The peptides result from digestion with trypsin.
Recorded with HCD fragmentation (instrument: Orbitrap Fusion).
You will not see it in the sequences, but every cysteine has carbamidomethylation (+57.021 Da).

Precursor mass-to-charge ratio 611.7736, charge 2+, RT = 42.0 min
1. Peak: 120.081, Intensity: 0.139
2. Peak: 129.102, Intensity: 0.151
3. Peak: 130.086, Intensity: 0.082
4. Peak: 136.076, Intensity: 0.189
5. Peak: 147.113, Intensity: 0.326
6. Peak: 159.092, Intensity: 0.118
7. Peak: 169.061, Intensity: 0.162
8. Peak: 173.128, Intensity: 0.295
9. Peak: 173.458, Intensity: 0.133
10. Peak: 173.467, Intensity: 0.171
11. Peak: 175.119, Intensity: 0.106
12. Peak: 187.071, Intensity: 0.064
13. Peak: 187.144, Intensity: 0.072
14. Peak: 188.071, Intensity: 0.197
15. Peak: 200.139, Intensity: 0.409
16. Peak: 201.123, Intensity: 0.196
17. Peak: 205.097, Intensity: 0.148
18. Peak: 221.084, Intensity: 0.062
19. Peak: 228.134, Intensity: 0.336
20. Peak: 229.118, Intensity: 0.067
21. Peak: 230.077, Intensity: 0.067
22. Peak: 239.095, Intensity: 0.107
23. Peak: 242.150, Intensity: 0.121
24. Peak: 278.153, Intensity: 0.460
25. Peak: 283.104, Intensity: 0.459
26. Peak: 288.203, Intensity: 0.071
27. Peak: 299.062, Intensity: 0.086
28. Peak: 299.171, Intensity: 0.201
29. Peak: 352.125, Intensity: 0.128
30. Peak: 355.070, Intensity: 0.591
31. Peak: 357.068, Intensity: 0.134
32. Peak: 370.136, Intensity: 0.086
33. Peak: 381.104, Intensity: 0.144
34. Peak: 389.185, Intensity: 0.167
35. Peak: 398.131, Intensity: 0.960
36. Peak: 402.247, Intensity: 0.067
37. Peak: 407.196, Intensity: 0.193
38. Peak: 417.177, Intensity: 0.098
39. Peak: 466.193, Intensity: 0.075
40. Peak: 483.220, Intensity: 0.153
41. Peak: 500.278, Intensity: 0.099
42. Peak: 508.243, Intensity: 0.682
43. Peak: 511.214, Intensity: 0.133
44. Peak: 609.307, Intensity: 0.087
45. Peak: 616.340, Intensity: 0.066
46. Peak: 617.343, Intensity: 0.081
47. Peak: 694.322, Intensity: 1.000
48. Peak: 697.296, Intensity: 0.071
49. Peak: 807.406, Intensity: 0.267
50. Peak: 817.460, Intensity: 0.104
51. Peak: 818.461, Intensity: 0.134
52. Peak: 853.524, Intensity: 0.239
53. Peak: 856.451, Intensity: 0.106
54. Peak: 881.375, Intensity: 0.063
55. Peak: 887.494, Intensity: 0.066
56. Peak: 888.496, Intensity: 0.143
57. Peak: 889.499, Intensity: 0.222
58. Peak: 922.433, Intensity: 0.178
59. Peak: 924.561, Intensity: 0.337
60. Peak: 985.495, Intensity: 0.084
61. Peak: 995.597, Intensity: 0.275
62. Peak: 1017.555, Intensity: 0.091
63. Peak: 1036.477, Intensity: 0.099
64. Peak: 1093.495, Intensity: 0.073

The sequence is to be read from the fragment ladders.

The 2+ precursor ion, m/z 611.7736, has neutral mass 1221.533 Da.

y series, read from the C-terminus, starting from water plus a proton (19.018):
y1 147.113: +128.095 = K
y2 278.153: +131.040 = M
y3 407.196: +129.043 = E
y4 508.243: +101.047 = T
y5 694.322: +186.079 = W
y6 807.406: +113.084 = L/I
y7 922.433: +115.027 = D
y8 1036.477: +114.044 = N
y9 1093.495: +57.018 = G
End of the y ladder to MH+: 129.04 = E

Matched peptide: EGNDLWTEMK. Calculated mass: 1221.534 Da. Note that the steps do not separate L from I.

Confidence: secure
Annotation: 129.102: y1-H2O+, 130.086: y1-NH3+, 147.113: y1+, 159.092: Imm-W, 169.061: b2-H2O+, 187.071: b2+, 201.123: internal-DL-CO, 229.118: internal-DL, 230.077: internal-ND, 278.153: y2+, 283.104: b3-H2O+, 389.185: y3-H2O+, 398.131: b4-H2O+, 407.196: y3+, 417.177: internal-WTE, 508.243: y4+, 511.214: b5-H2O+, 694.322: y5+, 697.296: b6-H2O+, 807.406: y6+, 922.433: y7+, 1036.477: y8+, 1093.495: y9+
Apparently also in the isolation window: NLAAGANPIILR, charge 2, m/z 611.87; its peaks: 175.119: y1+, 228.134: b2+, 288.203: y2+, 299.171: b3+, 853.524: y8+, 924.561: y9+, 995.597: y10+